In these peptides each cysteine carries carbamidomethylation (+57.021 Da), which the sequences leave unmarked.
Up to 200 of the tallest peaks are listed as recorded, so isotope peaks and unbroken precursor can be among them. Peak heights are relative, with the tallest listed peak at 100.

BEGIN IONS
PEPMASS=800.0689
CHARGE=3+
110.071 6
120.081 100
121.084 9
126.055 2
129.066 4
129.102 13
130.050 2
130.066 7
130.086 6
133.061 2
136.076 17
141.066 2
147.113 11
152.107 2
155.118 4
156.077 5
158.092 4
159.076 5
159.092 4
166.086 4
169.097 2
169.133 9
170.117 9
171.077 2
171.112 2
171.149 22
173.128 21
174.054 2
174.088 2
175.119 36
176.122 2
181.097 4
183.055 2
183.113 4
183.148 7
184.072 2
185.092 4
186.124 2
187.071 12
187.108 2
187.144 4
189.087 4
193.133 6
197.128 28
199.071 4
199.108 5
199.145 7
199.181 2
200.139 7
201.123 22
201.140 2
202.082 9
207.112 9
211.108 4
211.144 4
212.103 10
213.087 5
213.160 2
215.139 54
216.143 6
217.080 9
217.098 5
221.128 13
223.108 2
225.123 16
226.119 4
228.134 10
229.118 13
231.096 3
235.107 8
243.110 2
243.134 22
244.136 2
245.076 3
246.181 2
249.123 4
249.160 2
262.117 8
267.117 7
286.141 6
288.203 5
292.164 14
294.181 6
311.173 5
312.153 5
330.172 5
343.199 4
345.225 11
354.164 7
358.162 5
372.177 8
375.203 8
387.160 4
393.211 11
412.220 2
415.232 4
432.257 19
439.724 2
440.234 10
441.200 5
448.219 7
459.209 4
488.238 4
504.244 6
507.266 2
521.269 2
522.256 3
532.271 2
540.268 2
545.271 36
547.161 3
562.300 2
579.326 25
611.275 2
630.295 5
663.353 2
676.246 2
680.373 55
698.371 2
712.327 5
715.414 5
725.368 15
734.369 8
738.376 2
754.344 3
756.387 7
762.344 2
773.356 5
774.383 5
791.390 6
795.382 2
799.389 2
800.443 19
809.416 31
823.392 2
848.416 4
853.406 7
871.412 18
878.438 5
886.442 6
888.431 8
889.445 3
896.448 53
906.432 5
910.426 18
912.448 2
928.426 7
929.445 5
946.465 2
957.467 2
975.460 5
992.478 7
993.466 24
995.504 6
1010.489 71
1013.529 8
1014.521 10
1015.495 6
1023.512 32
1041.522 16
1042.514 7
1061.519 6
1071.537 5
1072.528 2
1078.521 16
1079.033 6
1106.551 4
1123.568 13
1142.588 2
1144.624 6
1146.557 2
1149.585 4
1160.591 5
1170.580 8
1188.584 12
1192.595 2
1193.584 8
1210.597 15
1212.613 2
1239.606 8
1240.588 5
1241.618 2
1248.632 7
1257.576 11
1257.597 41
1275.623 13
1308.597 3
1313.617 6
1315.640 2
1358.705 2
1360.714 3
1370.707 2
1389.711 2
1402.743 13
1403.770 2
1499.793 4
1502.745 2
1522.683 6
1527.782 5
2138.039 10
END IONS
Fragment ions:
ion	m/z
imm. F	120.081
imm. F iso1	121.084
y1-NH3	158.092
internal-GL	171.112
internal-SL-CO	173.128
internal-NS-CO	174.088
y1	175.119
y1 iso1	176.122
internal-SL-H2O	183.113
internal-NS-H2O	184.072
internal-SE-CO	189.087
internal-SE-H2O	199.071
internal-LN-CO	200.139
internal-SL	201.123
internal-LN-CO iso1	201.140
internal-NS	202.082
internal-FS-CO	207.112
internal-ET-H2O	213.087
a2	215.139
a2 iso1	216.143
internal-SE	217.080
internal-FS-H2O	217.098
internal-TF-CO	221.128
b2-H2O	225.123
internal-LN	228.134
internal-ID	229.118
internal-ET	231.096
internal-FS	235.107
b2	243.134
b2 iso1	244.136
internal-TF	249.123
internal-N(+0.98)GL	286.141
y2	288.203
y3	345.225
b3-H2O	354.164
internal-EID	358.162
b3	372.177
internal-DRN(+0.98)	387.160
y4-NH3	415.232
y4	432.257
y8-H2O++	439.724
b9++	521.269
y5	579.326
y6-NH3	663.353
y6	680.373
b6-H2O	738.376
b6	756.387
y7	809.416
b7-H2O	853.406
b7	871.412
y8-H2O	878.438
y8	896.448
b8	928.426
y17++	957.467
b17-NH3++	975.460
y9-H2O	992.478
y9-NH3	993.466
y9	1010.489
a9	1013.529
b9-H2O	1023.512
b9	1041.522
y19++	1078.521
y10-NH3	1106.551
y10	1123.568
a10	1160.591
b10-H2O	1170.580
b10	1188.584
y11-H2O	1192.595
y11-NH3	1193.584
y11	1210.597
b11-H2O	1257.597
b11	1275.623
b12-H2O	1370.707
b13	1502.745
y14	1527.782
y19-H2O	2138.039
Possible sequences:
* ELEIDRN(+0.98)GLFSLNSETFSGLR, probability 99%
Mods: deamidation on N7 | Formula: C104H164N28O37 | Monoisotopic mass: 2397.1812 Da | Error: +1.5 ppm | Cleavages seen: 18 of 20 | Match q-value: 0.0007 | Order not fixed by the main ion series: E1-L2, D5-R6

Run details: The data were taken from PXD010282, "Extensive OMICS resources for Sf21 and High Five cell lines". Species listed for the study: Spodoptera frugiperda and Trichoplusia ni. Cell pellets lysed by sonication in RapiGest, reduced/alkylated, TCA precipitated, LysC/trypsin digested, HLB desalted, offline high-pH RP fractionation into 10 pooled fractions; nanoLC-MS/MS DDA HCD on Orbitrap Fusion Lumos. Digestion was done with trypsin. These are deconvoluted peaks, so an ion of higher charge, the precursor included, can appear at its 1+ m/z.